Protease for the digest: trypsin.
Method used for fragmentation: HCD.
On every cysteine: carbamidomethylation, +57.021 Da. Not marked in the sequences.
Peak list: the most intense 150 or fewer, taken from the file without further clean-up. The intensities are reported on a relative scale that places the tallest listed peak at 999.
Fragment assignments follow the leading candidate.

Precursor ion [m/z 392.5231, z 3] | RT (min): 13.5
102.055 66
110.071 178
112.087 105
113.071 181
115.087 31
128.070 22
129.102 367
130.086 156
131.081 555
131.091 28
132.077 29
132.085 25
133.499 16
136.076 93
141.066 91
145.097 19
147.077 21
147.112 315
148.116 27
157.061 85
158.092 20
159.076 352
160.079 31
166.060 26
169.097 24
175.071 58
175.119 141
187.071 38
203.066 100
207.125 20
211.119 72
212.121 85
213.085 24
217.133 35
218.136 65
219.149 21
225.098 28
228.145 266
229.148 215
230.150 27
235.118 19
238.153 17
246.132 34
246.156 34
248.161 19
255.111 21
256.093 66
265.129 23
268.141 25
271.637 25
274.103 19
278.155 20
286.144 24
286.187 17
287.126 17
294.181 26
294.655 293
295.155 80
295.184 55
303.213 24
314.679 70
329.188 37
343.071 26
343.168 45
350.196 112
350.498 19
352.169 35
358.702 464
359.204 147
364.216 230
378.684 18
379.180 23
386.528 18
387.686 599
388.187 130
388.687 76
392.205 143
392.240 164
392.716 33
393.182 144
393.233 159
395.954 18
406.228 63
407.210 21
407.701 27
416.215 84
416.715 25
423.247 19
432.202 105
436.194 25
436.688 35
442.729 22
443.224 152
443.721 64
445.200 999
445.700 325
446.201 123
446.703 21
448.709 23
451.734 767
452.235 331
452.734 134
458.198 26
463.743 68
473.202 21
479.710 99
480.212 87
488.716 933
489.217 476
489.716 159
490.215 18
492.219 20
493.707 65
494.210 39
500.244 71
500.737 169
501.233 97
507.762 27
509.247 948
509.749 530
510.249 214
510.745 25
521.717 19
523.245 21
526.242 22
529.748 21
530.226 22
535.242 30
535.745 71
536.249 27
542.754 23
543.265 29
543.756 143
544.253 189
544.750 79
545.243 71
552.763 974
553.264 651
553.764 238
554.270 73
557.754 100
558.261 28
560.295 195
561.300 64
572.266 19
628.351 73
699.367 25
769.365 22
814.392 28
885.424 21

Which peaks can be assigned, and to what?
147.112 [y1 +K]; 303.213 [y2 +R]; 560.295 [y4 +PC]; 358.702 [y5(2+) +R]; 416.215 [y6(2+) +D]; 451.734 [y7(2+) +A]; 509.247 [y8(2+) +D]; 552.763 [y9(2+) +S]; 159.076 [b2 +AS]; 274.103 [b3 +D]; 129.102 [y1-18]; 130.086 [y1-17]; 286.187 [y2-17]; 543.265 [y4-17]; 699.367 [y5-17]; 814.392 [y6-17]; 407.210 [y6-18(2+)]; 407.701 [y6-17(2+)]; 442.729 [y7-18(2+)]; 443.224 [y7-17(2+)]; 500.244 [y8-18(2+)]; 500.737 [y8-17(2+)]; 543.756 [y9-18(2+)]; 544.253 [y9-17(2+)]; 141.066 [b2-18]; 256.093 [b3-18]; 131.081 [a2]; 175.071 [int(SD-28)]; 187.071 [int(DA)]; 203.066 [int(SD)]; 458.198 [int(DADR)]; 112.087 [imm R-17]; 131.091 [y1-17+i]; 132.085 [a2+i]; 148.116 [y1+i]; 160.079 [b2+i]; 359.204 [y5(2+)+i]; 416.715 [y6(2+)+i]; 443.721 [y7-17(2+)+i]; 452.235 [y7(2+)+i]; 452.734 [y7(2+)+2i]; 509.749 [y8(2+)+i]; 510.249 [y8(2+)+2i]; 544.750 [y9-17(2+)+i]; 553.264 [y9(2+)+i]; 553.764 [y9(2+)+2i]; 554.270 [y9(2+)+3i]; 561.300 [y4+i]

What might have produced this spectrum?
* ASDADRPCRK, 0.99

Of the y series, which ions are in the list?
y1, y2, y4, y5, y6, y7, y8 and y9.

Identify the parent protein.
N(6)-adenosine-methyltransferase catalytic subunit METTL3 (METTL3, Q86U44), residues 287 to 296.